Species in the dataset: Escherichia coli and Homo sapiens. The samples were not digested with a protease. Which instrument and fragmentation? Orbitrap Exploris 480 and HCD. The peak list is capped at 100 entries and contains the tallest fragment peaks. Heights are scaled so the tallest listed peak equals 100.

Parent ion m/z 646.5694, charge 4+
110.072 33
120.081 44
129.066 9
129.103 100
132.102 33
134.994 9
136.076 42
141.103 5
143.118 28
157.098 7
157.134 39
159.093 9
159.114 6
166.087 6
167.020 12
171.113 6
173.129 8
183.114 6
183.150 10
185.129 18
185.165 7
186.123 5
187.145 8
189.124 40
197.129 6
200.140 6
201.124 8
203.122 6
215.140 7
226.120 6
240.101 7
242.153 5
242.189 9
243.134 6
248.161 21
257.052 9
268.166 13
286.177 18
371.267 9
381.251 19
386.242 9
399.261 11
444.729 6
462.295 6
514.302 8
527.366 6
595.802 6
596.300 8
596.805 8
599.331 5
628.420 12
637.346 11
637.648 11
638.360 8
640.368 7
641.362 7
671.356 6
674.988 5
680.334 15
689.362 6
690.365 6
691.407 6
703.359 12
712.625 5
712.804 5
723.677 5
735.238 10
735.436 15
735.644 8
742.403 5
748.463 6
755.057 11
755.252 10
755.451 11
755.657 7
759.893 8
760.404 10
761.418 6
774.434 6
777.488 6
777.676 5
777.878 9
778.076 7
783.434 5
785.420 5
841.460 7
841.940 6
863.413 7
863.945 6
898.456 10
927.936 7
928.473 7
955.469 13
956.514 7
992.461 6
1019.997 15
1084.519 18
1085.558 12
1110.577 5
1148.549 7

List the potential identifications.
  AIEAGFRHIDSAHLYNNEEQVGL 99%

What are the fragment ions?
132.102 (y1), 189.124 (y2), 185.129 (b2), 1110.577 (b10), 703.359 (b13(2+)), 759.893 (b14(2+)), 898.456 (b16(2+)), 955.469 (b17(2+)), 1019.997 (b18(2+)), 680.334 (b18(3+)), 1084.519 (b19(2+)), 1148.549 (b20(2+)), 171.113 (y2-18), 157.134 (a2), 286.177 (a3), 110.072 (H immonium), 120.081 (F immonium), 136.076 (Y immonium)

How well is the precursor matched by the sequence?
With a calculated m/z of 646.5701, the error comes to -1.1 ppm.

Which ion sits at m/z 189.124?
The peak at m/z 189.124 is assigned to y2, which represents the last 2 residues (GL), charge 1+.

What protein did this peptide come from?
Aldo-keto reductase family 1 member C1 (AKR1C1, Q04828, Homo sapiens), residues 41 to 63 (other genes whose proteins hold it: 1).